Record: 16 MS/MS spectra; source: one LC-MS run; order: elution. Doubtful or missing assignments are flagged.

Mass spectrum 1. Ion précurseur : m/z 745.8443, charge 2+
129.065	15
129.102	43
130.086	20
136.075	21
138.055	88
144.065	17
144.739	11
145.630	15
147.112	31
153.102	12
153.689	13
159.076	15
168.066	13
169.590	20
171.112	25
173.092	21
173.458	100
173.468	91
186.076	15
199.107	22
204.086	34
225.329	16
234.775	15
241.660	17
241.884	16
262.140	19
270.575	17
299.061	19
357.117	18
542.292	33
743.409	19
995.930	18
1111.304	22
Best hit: unknown

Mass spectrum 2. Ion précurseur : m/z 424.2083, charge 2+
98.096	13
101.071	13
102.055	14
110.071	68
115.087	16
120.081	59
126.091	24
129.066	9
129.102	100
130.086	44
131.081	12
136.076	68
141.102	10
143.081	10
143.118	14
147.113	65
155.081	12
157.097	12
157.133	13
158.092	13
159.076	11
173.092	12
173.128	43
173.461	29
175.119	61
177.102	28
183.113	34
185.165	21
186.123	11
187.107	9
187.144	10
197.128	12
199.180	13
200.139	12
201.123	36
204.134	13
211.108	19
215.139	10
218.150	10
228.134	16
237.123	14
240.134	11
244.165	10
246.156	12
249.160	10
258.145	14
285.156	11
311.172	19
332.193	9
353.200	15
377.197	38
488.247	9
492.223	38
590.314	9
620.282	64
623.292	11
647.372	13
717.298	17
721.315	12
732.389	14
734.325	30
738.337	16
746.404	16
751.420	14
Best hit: LNGADMAR
How sure: 95%
Molecular formula: C33H58N12O12S | Matched intensity: 23% | Residues the ladder does not order: none
Explained peaks: y1-NH3 at 158.092, y1 at 175.119, a2 at 200.139, b2-NH3 at 211.108, b2 at 228.134, y2 at 246.156, b3 at 285.156, y3 at 377.197, y4 at 492.223, y6 at 620.282, y7-NH3 at 717.298, y7 at 734.325

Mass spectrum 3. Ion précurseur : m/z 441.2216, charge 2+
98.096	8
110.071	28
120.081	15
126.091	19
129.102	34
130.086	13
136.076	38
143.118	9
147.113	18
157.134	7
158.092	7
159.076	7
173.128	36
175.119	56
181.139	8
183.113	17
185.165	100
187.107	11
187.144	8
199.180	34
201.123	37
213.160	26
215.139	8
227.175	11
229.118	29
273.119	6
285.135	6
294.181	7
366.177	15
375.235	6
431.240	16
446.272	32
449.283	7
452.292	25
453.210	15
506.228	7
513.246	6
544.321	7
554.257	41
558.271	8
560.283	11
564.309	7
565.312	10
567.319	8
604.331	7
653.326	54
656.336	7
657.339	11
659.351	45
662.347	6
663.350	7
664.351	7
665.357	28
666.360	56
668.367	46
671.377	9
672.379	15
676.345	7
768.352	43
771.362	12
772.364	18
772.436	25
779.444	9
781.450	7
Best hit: IDVTYDR
How sure: 90%
Molecular formula: C38H60N10O14 | Matched intensity: 26% | Residues the ladder does not order: Y5-D6
Explained peaks: imm(Y) at 136.076, y1-NH3 at 158.092, y1 at 175.119, a2 at 201.123, b2 at 229.118, y2-NH3 at 273.119, y3 at 453.210, y4 at 554.257, y5 at 653.326, y6 at 768.352

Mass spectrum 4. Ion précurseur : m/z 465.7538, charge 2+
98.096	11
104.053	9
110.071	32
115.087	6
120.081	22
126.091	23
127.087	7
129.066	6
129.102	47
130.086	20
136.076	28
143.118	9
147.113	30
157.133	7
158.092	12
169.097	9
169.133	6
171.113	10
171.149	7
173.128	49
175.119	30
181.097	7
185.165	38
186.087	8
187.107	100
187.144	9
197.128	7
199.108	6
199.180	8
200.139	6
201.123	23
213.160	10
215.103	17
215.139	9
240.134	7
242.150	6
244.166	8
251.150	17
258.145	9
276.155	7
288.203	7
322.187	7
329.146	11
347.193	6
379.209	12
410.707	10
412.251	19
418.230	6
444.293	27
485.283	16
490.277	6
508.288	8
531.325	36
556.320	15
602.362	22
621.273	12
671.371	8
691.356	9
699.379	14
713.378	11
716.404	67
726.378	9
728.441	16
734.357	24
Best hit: DVNASGVIR
How sure: 95%
Molecular formula: C38H67N13O14 | Matched intensity: 32% | Residues the ladder does not order: D1-V2, G6-V7
Explained peaks: y1-NH3 at 158.092, y1 at 175.119, a2 at 187.107, b2 at 215.103, y2 at 288.203, b3 at 329.146, y4 at 444.293, y5 at 531.325, y6 at 602.362, y7-NH3 at 699.379, y7 at 716.404

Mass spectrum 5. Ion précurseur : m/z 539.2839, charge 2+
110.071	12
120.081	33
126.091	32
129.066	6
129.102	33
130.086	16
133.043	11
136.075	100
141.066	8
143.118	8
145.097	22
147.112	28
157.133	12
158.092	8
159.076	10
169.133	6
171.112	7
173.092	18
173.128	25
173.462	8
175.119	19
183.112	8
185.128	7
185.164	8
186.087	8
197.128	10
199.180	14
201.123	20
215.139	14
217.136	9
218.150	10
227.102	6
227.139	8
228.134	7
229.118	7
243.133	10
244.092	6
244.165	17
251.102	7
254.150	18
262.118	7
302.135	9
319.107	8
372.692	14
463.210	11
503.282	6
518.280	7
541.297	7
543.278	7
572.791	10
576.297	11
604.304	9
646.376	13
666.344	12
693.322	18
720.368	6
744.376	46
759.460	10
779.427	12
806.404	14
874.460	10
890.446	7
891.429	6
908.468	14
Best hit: TGC(+57.02)LIEASVK
How sure: 75%
Explained peaks: y1-H2O at 129.102, y1-NH3 at 130.086, imm(C(cam)) at 133.043, b2-H2O at 141.066, y1 at 147.112, b2 at 159.076, b3 at 319.107, y6 at 646.376, y7 at 759.460

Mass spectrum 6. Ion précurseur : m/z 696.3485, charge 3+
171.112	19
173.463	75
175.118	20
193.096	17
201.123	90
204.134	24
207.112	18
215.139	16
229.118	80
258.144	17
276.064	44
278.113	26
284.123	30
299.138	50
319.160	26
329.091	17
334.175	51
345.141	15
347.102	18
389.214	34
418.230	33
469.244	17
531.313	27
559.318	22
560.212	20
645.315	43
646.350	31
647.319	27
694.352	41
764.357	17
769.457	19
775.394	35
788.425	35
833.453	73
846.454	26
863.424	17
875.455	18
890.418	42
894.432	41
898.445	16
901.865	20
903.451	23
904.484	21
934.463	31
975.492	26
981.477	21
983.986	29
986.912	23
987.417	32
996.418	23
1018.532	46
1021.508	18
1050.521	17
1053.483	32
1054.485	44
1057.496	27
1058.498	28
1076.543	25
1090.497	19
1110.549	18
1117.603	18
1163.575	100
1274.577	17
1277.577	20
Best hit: none found

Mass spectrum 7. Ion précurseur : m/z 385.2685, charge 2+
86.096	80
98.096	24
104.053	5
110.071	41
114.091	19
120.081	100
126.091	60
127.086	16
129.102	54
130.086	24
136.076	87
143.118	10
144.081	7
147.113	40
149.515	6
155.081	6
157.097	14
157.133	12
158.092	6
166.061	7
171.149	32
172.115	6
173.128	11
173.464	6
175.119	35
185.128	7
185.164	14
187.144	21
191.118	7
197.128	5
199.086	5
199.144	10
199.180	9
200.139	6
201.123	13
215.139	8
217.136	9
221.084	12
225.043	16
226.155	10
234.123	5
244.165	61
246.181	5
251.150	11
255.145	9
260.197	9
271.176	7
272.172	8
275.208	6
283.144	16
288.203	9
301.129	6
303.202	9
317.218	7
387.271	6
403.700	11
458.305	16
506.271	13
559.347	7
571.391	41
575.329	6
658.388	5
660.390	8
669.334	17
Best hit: VVIAVLR
How sure: 35%
Next best: VVLAVIR - 35%
Explained peaks (first sequence): imm(L/I) at 86.096, y1-NH3 at 158.092, a2 at 171.149, y1 at 175.119, b2 at 199.144, y2-NH3 at 271.176, y2 at 288.203, y3 at 387.271, y4 at 458.305, y5 at 571.391

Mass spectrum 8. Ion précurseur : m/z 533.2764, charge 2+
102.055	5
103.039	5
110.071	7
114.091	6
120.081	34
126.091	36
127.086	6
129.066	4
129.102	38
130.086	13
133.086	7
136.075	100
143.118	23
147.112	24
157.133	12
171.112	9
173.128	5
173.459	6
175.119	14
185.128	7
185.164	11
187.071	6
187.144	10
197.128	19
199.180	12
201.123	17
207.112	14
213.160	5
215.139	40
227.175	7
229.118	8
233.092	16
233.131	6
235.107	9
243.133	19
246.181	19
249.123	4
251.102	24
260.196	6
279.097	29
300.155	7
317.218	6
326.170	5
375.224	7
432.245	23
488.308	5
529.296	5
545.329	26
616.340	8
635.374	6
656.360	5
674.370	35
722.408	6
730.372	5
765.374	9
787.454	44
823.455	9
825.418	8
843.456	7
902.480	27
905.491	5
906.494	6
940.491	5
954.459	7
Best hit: YDIELGEVK
How sure: 99%
Molecular formula: C48H76N10O17 | Matched intensity: 60% | Residues the ladder does not order: none
Explained peaks: imm(E) at 102.055, y1-H2O at 129.102, y1-NH3 at 130.086, imm(Y) at 136.075, internal-LG-CO at 143.118, y1 at 147.112, internal-LG at 171.112, internal-GE at 187.071, internal-DI-CO at 201.123, internal-IE-CO at 215.139, internal-DI at 229.118, internal-IE at 243.133, y2 at 246.181, a2 at 251.102, b2 at 279.097, internal-ELG at 300.155, y3 at 375.224, y4 at 432.245, y5 at 545.329, y6-H2O at 656.360, y6 at 674.370, y7 at 787.454, y8 at 902.480

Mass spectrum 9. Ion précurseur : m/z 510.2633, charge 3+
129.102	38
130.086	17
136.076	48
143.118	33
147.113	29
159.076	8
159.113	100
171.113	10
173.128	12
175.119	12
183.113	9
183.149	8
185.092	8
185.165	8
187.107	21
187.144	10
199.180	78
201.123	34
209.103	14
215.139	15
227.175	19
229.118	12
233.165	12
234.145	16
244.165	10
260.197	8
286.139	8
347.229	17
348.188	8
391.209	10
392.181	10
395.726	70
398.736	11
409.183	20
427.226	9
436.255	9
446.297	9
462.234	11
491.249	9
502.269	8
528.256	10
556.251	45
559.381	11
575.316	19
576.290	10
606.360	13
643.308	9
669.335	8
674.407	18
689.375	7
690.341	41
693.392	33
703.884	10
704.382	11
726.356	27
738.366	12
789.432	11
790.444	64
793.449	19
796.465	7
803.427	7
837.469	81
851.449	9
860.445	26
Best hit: not identified

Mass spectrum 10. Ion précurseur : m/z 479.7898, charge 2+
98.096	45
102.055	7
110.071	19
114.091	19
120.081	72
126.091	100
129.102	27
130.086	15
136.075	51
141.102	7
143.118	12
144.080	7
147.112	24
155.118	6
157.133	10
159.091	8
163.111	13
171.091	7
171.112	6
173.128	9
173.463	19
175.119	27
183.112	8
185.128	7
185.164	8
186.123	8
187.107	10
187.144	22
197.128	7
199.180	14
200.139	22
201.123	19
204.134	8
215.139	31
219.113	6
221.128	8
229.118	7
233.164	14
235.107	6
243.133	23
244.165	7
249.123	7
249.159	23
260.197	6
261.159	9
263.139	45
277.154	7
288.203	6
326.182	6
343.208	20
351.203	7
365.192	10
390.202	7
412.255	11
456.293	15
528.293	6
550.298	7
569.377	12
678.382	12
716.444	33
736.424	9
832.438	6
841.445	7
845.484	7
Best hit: IEFLIPAR
How sure: 90%
Molecular formula: C46H75N11O11 | Matched intensity: 25% | Residues the ladder does not order: P6-A7
Explained peaks: imm(E) at 102.055, imm(F) at 120.081, y1 at 175.119, a2 at 215.139, b2 at 243.133, y3-NH3 at 326.182, y3 at 343.208, b3 at 390.202, y4 at 456.293, y5 at 569.377, y6 at 716.444, y7 at 845.484

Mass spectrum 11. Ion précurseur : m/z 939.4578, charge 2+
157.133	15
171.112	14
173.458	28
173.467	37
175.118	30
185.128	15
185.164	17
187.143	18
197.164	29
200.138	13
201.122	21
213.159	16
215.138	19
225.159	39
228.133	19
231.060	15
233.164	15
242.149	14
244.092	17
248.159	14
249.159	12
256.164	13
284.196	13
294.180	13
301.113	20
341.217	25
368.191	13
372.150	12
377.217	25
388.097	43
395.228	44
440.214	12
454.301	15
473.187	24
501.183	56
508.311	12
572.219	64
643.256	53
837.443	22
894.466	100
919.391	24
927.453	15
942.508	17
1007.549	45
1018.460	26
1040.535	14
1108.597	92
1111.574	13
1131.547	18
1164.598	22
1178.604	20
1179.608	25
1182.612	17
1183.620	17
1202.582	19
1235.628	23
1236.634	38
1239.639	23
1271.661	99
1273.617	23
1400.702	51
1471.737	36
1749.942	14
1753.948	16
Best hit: no peptide assigned

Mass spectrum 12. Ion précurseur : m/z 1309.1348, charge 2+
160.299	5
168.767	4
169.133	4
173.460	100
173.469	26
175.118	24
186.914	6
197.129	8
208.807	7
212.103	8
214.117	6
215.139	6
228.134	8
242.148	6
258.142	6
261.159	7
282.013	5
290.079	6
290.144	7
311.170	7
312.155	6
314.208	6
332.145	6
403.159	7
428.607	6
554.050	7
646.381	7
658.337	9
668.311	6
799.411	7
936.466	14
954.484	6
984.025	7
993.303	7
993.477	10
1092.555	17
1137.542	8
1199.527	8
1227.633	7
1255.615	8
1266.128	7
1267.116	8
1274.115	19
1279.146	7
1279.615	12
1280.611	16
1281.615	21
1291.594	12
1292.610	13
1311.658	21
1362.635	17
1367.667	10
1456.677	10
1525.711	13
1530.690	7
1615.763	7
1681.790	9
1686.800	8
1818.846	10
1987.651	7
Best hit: unidentified

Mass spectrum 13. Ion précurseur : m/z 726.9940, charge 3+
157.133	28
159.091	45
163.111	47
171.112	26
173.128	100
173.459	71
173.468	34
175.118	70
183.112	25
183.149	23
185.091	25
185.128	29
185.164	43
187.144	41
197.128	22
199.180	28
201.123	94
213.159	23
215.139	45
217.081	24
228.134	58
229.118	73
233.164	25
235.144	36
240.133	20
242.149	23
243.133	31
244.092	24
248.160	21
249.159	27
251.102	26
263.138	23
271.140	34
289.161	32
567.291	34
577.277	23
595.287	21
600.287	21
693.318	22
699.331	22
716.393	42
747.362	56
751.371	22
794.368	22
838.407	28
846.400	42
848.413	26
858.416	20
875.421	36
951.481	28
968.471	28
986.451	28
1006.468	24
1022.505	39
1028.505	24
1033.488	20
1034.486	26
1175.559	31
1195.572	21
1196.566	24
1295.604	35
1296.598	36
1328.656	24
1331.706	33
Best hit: no confident match

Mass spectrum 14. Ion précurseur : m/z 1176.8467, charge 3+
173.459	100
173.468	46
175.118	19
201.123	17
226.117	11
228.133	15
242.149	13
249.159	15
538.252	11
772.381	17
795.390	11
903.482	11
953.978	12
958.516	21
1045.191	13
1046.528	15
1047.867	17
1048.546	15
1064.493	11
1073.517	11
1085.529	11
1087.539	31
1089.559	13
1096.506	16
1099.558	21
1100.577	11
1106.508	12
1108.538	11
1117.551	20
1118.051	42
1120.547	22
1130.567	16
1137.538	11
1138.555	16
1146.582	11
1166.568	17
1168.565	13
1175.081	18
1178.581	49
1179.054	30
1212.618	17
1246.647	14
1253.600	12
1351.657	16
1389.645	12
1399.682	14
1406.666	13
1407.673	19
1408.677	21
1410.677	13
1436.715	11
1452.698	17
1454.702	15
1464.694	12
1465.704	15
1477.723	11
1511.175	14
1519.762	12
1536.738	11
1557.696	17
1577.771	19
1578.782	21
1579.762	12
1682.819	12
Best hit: none found

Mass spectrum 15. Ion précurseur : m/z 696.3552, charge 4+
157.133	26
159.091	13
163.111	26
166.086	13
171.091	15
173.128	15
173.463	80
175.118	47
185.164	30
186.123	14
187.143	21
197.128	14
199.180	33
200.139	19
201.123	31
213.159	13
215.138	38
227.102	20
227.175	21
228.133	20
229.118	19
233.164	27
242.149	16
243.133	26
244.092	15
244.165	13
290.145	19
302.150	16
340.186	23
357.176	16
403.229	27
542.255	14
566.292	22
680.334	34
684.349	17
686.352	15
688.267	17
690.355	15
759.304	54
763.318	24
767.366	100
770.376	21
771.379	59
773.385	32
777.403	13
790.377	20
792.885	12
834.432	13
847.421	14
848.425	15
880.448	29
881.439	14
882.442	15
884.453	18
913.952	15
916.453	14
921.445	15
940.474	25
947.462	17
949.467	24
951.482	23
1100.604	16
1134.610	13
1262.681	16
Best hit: unidentified

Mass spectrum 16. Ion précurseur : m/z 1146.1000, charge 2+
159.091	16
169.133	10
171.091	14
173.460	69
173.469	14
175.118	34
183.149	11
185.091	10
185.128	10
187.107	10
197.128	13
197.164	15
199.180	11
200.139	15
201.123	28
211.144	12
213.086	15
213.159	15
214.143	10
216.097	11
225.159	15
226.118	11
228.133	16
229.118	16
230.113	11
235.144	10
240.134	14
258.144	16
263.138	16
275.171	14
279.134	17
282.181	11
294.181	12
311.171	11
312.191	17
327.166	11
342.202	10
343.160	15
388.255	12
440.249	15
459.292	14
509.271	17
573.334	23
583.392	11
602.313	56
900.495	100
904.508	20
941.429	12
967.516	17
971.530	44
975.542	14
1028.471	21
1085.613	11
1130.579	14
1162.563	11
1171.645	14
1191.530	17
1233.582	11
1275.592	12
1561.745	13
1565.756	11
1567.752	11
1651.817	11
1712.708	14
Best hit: unassigned

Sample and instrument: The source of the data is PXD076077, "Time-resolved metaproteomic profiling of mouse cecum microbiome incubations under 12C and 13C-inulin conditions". Mouse cecal microbial communities were incubated anaerobically in diluted medium with inulin, either unlabeled or uniformly 13C-labeled, to trace substrate assimilation into proteins by proteomic stable isotope probing. Samples were taken over a 24-hour time course (0–24 h) with biological replicates and analysed by label-free metaproteomics. Proteins were cut into peptides with trypsin. Setup: Orbitrap Fusion, HCD.